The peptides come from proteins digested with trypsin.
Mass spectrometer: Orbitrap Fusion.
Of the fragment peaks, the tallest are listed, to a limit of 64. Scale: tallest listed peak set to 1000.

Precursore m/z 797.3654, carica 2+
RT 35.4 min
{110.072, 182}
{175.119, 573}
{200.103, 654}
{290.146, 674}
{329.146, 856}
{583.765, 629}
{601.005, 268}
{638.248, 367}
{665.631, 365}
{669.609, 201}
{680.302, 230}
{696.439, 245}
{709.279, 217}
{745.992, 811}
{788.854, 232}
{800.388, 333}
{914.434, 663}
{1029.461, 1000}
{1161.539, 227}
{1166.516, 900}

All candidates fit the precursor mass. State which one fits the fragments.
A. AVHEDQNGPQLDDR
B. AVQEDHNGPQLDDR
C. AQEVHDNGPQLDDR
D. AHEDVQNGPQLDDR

(C)

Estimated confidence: firm, 99%
Fragment matches:
m/z 110.072: immonium H
m/z 175.119: y1
m/z 200.103: b2
m/z 290.146: y2
m/z 329.146: b3
m/z 583.765: y10++
m/z 680.302: b6
m/z 788.854: parent-NH3++
m/z 800.388: y7
m/z 914.434: y8
m/z 1029.461: y9
m/z 1166.516: y10